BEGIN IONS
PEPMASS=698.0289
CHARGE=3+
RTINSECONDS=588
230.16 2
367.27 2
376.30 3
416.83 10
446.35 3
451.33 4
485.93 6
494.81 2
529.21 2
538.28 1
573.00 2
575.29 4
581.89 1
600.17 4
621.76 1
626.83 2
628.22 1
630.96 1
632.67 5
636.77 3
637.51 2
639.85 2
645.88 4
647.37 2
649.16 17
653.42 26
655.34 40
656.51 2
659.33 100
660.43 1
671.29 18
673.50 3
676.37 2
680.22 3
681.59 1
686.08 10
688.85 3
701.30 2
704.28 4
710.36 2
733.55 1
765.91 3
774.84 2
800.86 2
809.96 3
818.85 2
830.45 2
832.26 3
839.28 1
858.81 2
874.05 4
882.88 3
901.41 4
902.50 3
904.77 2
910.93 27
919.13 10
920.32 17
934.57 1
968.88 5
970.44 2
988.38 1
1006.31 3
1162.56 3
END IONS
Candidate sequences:
  (tmt)-SEEEQSSSS(ph)VK(tmt)K(tmt): 70%
  (tmt)-SEEEQS(ph)SSSVK(tmt)K(tmt): 10%
  (tmt)-SEEEQSSS(ph)SVK(tmt)K(tmt): 10%
Peak annotations under the best match: 376.30 -> y1 +K(tmt); 367.27 -> y2++ +K(tmt); 446.35 -> b2 +(tmt)-SE; 575.29 -> b3 +E; 704.28 -> b4 +E; 832.26 -> b5 +Q; 919.13 -> b6 +S; 1006.31 -> b7 +S; 680.22 -> b10++ +SS(ph)V; 645.88 -> y8-H3PO4++; 686.08 -> y8-H2O++; 710.36 -> y9-H3PO4++; 774.84 -> y10-H3PO4++; 671.29 -> b10-H2O++; 809.96 -> b11-H3PO4++; 416.83 -> y3++ or b5++

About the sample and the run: Source organism: Homo sapiens. The sample: strain: HEK293T; material: cells; extract: phosphopeptide enrichment (Fe-NTA); fraction: 2. The proteins were cleaved with trypsin. Which instrument and fragmentation? Orbitrap Fusion Lumos and CID. Fragment masses are of low resolution, good to about 0.5 m/z.